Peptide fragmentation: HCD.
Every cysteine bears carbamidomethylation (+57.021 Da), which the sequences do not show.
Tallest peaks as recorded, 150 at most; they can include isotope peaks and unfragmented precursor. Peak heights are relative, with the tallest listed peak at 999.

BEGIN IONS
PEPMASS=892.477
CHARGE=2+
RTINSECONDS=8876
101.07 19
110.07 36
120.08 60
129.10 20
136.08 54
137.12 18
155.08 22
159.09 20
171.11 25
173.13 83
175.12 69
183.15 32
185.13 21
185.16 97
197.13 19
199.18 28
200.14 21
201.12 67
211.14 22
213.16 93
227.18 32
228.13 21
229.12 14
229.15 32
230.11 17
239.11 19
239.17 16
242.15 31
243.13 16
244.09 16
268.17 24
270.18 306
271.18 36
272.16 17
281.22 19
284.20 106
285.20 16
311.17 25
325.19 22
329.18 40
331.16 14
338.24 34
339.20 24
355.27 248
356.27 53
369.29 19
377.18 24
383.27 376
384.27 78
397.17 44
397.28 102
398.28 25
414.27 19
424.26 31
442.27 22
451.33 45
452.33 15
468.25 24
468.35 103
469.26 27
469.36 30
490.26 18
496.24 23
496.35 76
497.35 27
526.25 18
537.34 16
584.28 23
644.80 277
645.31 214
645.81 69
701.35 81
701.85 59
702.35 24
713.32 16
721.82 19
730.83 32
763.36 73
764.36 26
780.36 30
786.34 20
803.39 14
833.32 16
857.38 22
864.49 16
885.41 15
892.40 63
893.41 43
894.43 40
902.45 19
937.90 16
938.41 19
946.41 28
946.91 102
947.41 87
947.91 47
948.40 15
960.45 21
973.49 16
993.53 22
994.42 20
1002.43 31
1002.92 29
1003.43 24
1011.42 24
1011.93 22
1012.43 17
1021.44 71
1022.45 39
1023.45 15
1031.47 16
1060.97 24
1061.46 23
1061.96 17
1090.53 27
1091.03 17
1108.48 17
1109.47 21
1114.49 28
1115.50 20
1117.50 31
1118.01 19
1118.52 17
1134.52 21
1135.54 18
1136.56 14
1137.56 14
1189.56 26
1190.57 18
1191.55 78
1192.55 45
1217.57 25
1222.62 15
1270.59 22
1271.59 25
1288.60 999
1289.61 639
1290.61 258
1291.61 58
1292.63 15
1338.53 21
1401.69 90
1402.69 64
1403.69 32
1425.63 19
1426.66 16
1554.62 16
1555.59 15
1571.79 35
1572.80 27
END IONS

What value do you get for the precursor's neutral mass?
It is 1782.939 Da, since (m/z − 1.00728) × 2 gives that value.

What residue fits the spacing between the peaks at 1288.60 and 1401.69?
The spacing of 113.09 matches leucine or isoleucine (L/I), whose residue mass is 113.08.

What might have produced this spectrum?
IVGLLPGLEEGSEISDR - 0.99

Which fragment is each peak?
155.08 internal-PG
171.11 internal-GL
173.13 internal-IS-CO
175.12 y(1)+
183.15 internal-LP-CO
185.16 a(2)+
199.18 internal-LL-CO
201.12 internal-IS
211.14 internal-LP
213.16 b(2)+
227.18 internal-LL
243.13 internal-LE
268.17 internal-LPG
270.18 b(3)+
271.18 b(3)+ iso1
284.20 internal-GLL
285.20 internal-GLL iso1
355.27 a(4)+
356.27 a(4)+ iso1
377.18 y(3)+
383.27 b(4)+
384.27 b(4)+ iso1
468.35 a(5)+
469.36 a(5)+ iso1
490.26 y(4)+
496.35 b(5)+
497.35 b(5)+ iso1
526.25 internal-PGLEE
644.80 y(12)++
645.31 y(12)++ iso1
645.81 y(12)++ iso2
701.35 y(13)++
701.85 y(13)++ iso1
702.35 y(13)++ iso2
763.36 y(7)+
764.36 y(7)+ iso1
1021.44 y(9)+
1022.45 y(9)+ iso1
1023.45 y(9)+ iso2
1117.50 y(10)-NH3+
1134.52 y(10)+
1191.55 y(11)+
1192.55 y(11)+ iso1
1270.59 y(12)-H2O+
1271.59 y(12)-NH3+
1288.60 y(12)+
1289.61 y(12)+ iso1
1290.61 y(12)+ iso2
1291.61 y(12)+ iso3
1401.69 y(13)+
1402.69 y(13)+ iso1
1403.69 y(13)+ iso2
1571.79 y(15)+
1572.80 y(15)+ iso1

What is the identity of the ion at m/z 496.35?
What appears at m/z 496.35 is b(5)+, namely the first 5 residues (IVGLL), charge 1+.

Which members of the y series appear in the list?
y1, y3, y4, y7, y9, y10, y11, y12, y13 and y15.